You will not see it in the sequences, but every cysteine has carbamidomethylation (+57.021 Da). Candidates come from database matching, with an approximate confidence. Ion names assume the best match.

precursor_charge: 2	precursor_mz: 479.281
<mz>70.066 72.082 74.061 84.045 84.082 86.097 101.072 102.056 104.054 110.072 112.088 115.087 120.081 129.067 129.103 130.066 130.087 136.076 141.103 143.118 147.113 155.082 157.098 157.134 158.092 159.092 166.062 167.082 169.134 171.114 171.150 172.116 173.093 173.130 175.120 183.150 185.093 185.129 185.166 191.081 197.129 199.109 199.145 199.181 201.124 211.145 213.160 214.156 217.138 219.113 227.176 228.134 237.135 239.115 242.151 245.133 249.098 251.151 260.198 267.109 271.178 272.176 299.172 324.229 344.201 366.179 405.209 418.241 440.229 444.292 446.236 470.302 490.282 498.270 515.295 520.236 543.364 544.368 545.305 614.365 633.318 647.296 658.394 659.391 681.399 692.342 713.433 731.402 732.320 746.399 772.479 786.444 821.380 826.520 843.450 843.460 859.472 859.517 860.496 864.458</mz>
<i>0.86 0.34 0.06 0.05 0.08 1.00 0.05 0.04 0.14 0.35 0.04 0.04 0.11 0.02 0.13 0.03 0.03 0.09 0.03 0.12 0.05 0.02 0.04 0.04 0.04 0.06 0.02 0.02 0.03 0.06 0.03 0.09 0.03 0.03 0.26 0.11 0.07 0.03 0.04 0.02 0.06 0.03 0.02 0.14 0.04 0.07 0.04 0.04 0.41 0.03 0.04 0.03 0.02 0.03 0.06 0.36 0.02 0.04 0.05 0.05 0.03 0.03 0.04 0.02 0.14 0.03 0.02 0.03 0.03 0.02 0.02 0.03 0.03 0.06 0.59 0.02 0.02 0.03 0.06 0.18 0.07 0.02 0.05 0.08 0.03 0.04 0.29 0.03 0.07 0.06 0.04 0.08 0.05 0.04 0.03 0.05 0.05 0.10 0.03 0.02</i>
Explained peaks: 175.120 y(1) +R | 418.241 y(4) +GSV | 515.295 y(5) +P | 614.365 y(6) +V | 713.433 y(7) +V | 826.520 y(8) +L | 245.133 b(2) +ML | 344.201 b(3) +V | 158.092 y(1)-NH3 | 498.270 y(5)-NH3 | 299.172 y(6)-NH3++ | 217.138 a(2) | 155.082 int. PG | 169.134 int. VP-CO | 171.150 int. VV-CO | 185.166 int. LV-CO | 197.129 int. VP | 199.145 int. VV | 213.160 int. LV | 70.066 Imm-P | 72.082 Imm-V | 86.097 Imm-L/I | 104.054 Imm-M | 112.088 Imm-R-NH3
Suggested sequence: MLVVPGSVR (prob. 0.99)
Monoisotopic mass: 956.5477 Da | Bond coverage: 6 of 8 | Protein: 3-isopropylmalate dehydratase large subunit (leuC2, A0ABY3YYR6) | Taxon: Streptomyces rimosus | Precursor neutral mass: 956.547 Da

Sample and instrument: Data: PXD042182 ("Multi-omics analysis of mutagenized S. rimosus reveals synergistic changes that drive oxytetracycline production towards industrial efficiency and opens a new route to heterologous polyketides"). The specimen is from Streptomyces rimosus subsp. rimosus. Experimental condition: material: cells. The proteins were cleaved with trypsin. Mass spectrometer: Q Exactive HF. Where isotope peaks gave a fragment's charge, it was converted to its singly charged m/z.